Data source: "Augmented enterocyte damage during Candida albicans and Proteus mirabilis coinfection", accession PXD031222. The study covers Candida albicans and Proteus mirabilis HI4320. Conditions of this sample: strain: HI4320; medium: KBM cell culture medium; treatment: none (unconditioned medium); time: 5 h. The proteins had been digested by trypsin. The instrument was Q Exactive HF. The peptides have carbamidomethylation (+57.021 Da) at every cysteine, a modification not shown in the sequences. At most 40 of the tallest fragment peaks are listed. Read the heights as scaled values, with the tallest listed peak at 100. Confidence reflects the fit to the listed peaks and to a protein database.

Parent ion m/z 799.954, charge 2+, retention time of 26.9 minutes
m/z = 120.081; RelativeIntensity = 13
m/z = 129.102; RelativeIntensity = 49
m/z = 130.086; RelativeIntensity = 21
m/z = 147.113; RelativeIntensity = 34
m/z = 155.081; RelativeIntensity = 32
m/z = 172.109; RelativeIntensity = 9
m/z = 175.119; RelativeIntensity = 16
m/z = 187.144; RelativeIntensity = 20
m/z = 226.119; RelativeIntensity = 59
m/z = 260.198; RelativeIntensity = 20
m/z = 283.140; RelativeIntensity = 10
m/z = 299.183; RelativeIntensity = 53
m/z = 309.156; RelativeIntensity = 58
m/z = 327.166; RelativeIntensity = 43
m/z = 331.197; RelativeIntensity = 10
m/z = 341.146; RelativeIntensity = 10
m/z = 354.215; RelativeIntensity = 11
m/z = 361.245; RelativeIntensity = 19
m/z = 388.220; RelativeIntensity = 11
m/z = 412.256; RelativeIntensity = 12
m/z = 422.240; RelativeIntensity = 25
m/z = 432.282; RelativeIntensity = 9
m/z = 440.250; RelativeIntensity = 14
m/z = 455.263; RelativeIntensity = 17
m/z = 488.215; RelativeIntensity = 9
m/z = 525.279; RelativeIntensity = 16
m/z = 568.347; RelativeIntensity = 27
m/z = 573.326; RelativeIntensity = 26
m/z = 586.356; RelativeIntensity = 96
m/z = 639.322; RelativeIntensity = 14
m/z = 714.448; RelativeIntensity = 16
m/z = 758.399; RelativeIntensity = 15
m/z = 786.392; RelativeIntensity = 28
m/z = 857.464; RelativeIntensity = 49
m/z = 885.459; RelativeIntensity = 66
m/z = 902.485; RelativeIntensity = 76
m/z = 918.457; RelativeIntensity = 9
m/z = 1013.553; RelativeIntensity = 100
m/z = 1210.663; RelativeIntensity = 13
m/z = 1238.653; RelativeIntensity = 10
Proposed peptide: AARPENFVKPGATIK
Posterior probability: 0.99
Theoretical neutral mass: 1597.8940 Da
Intensity explained: 72%
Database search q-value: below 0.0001
Species: Proteus mirabilis
Identified fragments: 147.113 [y1+], 260.198 [y2+], 361.245 [y3+], 432.282 [y4+], 586.356 [y6+], 714.448 [y7+], 299.183 [b3+], 525.279 [b5+], 639.322 [b6+], 786.392 [b7+], 885.459 [b8+], 1013.553 [b9+], 129.102 [y1-H2O+], 130.086 [y1-NH3+], 568.347 [y6-H2O+], 758.399 [a7+], 857.464 [a8+], 155.081 [int(PG)], 226.119 [int(PGA)], 327.166 [int(PGAT)], 341.146 [int(PEN)], 354.215 [int(KPGA)], 440.250 [int(PGATI)], 488.215 [int(PENF)], 120.081 [F immonium]